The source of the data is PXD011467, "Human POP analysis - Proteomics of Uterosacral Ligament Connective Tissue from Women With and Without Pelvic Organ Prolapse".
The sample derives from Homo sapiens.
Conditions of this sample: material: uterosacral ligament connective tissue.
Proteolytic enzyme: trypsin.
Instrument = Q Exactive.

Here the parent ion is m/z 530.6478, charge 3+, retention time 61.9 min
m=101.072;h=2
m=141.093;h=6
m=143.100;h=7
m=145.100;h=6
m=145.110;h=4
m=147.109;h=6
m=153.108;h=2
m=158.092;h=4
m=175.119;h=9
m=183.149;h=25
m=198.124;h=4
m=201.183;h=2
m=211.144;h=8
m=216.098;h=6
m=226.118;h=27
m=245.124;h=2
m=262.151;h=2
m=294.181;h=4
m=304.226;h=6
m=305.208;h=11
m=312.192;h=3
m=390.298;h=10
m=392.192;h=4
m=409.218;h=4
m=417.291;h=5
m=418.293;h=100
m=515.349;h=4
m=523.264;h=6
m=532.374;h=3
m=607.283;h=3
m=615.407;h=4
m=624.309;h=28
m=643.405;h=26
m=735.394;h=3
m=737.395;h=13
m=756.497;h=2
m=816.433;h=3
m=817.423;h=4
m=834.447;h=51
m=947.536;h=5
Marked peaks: 175.12 y1 +R, 262.15 y2 +S, 409.22 y3 +F, 523.26 y4 +N, 624.31 y5 +T, 737.40 y6 +I, 834.45 y7 +P, 947.54 y8 +L, 418.29 b1 +(itraq8)-L, 515.35 b2 +P, 643.41 b3 +Q, 756.50 b4 +L, 158.09 y1-NH3, 245.12 y2-NH3, 392.19 y3-NH3, 607.28 y5-NH3, 816.43 y7-H2O, 817.42 y7-NH3, 390.30 a1, 615.41 a3, 183.15 LP-CO internal, 198.12 PQ-CO internal, 211.14 LP internal, 216.10 TN internal, 226.12 PQ internal, 294.18 PIT-H2O internal, 312.19 PIT internal, 101.07 imm. Q
Rank 1: (itraq8)-LPQLPITNFSR [almost certain]
Molecular formula: C66[13C]7H120N19[15N]O19; Cleavages seen: 10 of 10; Neutral mass: 1588.922 Da; Residues the ladder does not order: none